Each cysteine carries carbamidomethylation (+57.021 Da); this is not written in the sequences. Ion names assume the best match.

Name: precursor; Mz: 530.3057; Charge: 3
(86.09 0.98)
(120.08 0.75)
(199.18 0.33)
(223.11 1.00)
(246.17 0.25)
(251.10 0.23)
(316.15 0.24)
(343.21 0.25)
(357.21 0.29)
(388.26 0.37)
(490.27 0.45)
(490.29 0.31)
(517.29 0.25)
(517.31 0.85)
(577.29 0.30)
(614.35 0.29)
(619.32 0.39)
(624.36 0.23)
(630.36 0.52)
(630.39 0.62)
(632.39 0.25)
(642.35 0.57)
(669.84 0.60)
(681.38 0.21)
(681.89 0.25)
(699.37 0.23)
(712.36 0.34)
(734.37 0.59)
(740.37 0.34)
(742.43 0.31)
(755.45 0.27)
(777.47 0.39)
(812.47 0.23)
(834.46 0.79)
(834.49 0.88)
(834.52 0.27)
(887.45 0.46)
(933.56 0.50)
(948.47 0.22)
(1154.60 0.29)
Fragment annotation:
- y4, 388.26
- y5, 517.31
- y6, 630.39
- b3, 357.21
- b6, 642.35
- b8, 812.47
Rank 1: LKDPSTLGFLEAAVK, very high
Modified residues: none
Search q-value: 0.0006
Protein: Synaptotagmin-6 (SYT6, Q5T7P8)
Observed mass: 1587.895 Da
Stretches of unproven order: L1-D3, P4-T6, L7-G8, A12-K15

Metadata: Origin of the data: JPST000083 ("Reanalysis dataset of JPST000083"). Organism: Homo sapiens. Experimental condition: strain: 414C2 induced pluripotent stem cell line; material: cells. Digestion: trypsin. Note that the instrument was TripleTOF 5600.